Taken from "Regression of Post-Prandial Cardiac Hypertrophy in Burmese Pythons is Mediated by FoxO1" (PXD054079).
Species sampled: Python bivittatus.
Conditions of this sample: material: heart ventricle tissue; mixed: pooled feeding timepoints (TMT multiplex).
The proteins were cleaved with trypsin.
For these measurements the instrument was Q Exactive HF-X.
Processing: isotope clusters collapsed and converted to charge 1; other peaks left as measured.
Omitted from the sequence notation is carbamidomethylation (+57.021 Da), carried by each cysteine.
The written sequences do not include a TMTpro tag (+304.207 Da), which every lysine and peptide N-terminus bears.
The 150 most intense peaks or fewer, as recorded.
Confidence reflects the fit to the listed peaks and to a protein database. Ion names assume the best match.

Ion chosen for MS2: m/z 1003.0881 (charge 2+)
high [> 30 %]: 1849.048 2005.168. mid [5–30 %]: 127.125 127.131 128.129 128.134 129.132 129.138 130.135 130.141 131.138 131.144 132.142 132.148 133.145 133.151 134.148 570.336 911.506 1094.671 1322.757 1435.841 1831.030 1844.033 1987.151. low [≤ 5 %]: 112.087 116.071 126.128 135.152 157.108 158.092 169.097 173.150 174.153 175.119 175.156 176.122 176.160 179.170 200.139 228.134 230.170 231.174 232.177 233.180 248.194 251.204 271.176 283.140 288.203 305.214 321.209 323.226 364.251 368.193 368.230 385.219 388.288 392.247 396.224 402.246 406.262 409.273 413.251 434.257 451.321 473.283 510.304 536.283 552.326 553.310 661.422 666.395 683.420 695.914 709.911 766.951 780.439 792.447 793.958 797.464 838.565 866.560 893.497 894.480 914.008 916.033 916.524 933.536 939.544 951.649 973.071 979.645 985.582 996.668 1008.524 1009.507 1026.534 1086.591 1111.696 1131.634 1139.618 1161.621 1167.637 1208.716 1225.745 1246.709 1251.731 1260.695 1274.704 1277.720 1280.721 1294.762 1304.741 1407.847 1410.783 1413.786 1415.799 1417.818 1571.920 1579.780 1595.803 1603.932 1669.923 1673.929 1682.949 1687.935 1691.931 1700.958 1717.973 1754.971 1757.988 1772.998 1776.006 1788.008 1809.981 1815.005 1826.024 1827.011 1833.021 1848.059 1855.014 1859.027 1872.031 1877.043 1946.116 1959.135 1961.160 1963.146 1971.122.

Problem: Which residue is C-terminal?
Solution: R, arginine.

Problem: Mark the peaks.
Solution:
- 175.119: y1
- 288.203: y2
- 402.246: y3
- 473.283: y4
- 570.336: y5
- 683.420: y6
- 797.464: y7
- 911.506: y8
- 1026.534: y9
- 1139.618: y10
- 1571.920: y11
- 434.257: b1
- 866.560: b2
- 979.645: b3
- 1094.671: b4
- 1208.716: b5
- 1322.757: b6
- 1435.841: b7
- 766.951: b8 2+
- 1603.932: b9
- 1717.973: b10
- 916.033: b11 2+
- 157.108: y1-H2O
- 158.092: y1-NH3
- 271.176: y2-NH3
- 385.219: y3-NH3
- 553.310: y5-NH3
- 666.395: y6-NH3
- 780.439: y7-NH3
- 894.480: y8-NH3
- 1008.524: y9-H2O
- 1009.507: y9-NH3
- 1304.741: b6-H2O
- 1417.818: b7-H2O
- 709.911: b7-NH3 2+
- 793.958: b9-NH3 2+
- 1700.958: b10-NH3
- 406.262: a1
- 838.565: a2
- 951.649: a3
- 1294.762: a6
- 1407.847: a7
- 2005.168: prec
- 283.140: int. PAN
- 396.224: int. NIPA
- 661.422: int. KLD
- 112.087: immonium R-NH3
- 305.214: whole tag
- 126.128: tag reporter
- 127.125: tag reporter
- 127.131: tag reporter
- 128.129: tag reporter
- 128.134: tag reporter
- 129.132: tag reporter
- 129.138: tag reporter
- 130.135: tag reporter
- 130.141: tag reporter
- 131.138: tag reporter
- 131.144: tag reporter
- 132.142: tag reporter
- 132.148: tag reporter
- 133.145: tag reporter
- 133.151: tag reporter
- 134.148: tag reporter
- 135.152: tag reporter
- 176.122: y1 M+1

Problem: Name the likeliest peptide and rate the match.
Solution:
- EKLDNNIPANLR: 0.99